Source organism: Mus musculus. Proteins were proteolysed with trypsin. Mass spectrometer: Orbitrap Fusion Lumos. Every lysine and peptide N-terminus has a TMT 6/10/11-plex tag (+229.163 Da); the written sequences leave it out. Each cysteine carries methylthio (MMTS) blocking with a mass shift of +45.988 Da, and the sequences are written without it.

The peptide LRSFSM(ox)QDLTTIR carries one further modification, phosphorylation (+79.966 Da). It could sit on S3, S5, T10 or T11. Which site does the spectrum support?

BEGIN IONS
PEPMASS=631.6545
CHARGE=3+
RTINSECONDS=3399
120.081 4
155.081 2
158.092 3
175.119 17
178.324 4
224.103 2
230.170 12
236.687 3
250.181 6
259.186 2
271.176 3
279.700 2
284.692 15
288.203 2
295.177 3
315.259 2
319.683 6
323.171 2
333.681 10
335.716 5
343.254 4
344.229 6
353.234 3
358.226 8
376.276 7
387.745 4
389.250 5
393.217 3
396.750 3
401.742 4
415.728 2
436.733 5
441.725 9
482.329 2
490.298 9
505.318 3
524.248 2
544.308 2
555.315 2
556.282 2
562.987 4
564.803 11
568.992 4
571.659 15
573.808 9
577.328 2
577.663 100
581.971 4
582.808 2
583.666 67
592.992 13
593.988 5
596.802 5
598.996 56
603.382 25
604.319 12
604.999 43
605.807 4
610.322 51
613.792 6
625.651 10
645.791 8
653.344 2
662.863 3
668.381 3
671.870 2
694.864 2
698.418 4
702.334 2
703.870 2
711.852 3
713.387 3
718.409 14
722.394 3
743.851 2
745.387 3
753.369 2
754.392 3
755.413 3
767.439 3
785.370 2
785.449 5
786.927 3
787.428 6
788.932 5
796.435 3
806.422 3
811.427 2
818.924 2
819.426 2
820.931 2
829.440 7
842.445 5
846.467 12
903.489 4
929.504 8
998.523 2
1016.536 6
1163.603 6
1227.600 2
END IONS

S3, not S5, is consistent with b3(2+) at 333.681 and y10 at 1227.600. With the modification on S3 there is a fit to y5 at 603.382, y6 at 718.409 and y7 at 846.467; with it on T10 there is not. Putting the modification on S3 matches y5 at 603.382, y6 at 718.409 and y7 at 846.467; putting it on T11 does not. Assigned site S3: LRS(ph)FSM(ox)QDLTTIR.

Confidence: 0.99
Marked peaks:
120.081  Imm-F
158.092  y1-NH3
175.119  y1
230.170  cleaved tag
250.181  b2(2+)
271.176  y2-NH3
284.692  b3-H3PO4(2+)
288.203  y2
315.259  a1
333.681  b3(2+)
343.254  b1
358.226  b4-H3PO4(2+)
389.250  y3
401.742  b5-H3PO4(2+)
441.725  b5-H2O(2+)
482.329  b2-NH3
490.298  y4
524.248  b6(2+)
596.802  b8-H3PO4(2+)
598.996  precursor-H3PO4(3+)
603.382  y5
610.322  precursor-CH4SO(3+)
625.651  precursor-H2O(3+)
645.791  b8(2+)
653.344  b9-H3PO4(2+)
702.334  b9(2+)
703.870  b10-H3PO4(2+)
718.409  y6
743.851  b10-H2O(2+)
754.392  b11-H3PO4(2+)
829.440  y7-NH3
846.467  y7
929.504  y8-CH4SO
1016.536  y9-CH4SO
1163.603  y10-CH4SO
1227.600  y10